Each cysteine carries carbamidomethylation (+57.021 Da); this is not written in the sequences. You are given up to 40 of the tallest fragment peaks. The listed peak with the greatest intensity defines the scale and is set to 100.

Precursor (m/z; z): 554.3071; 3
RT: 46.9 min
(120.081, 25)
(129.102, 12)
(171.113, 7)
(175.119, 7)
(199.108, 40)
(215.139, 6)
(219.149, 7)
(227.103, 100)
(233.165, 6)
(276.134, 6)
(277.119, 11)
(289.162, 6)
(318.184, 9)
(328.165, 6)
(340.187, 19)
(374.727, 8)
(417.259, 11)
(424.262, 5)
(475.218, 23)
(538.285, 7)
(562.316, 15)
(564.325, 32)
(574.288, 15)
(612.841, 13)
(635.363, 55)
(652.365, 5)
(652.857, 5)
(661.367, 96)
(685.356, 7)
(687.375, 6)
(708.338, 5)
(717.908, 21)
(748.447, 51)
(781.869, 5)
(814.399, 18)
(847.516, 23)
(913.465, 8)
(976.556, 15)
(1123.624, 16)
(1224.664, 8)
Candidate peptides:
1) PEIPTFEVLAFKNR 99%
Modified residues: none | Molecular formula: C78H121N19O21 | Precursor mass error: +0.6 ppm | Share of listed intensity explained: 92% | Neutral mass: 1659.899 Da
Marked peaks: 120.08 is imm F, 175.12 is y(1), 199.11 is a(2), 227.10 is b(2), 277.12 is internal FE, 289.16 is y(2), 318.18 is y(5)++, 340.19 is b(3), 374.73 is y(6)++, 417.26 is y(3), 424.26 is y(7)++, 475.22 is internal PTFE, 538.29 is b(5), 562.32 is y(9)++, 564.33 is y(4), 574.29 is internal PTFEV, 612.84 is y(10)++, 635.36 is y(5), 652.37 is y(11)-H2O++, 652.86 is y(11)-NH3++, 661.37 is y(11)++, 685.36 is b(6), 687.38 is internal PTFEVL, 717.91 is y(12)++, 748.45 is y(6), 814.40 is b(7), 847.52 is y(7), 913.47 is b(8), 976.56 is y(8), 1123.62 is y(9), 1224.66 is y(10)

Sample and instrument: Fragmentation | HCD. No biological sample was used; the peptides were synthesised.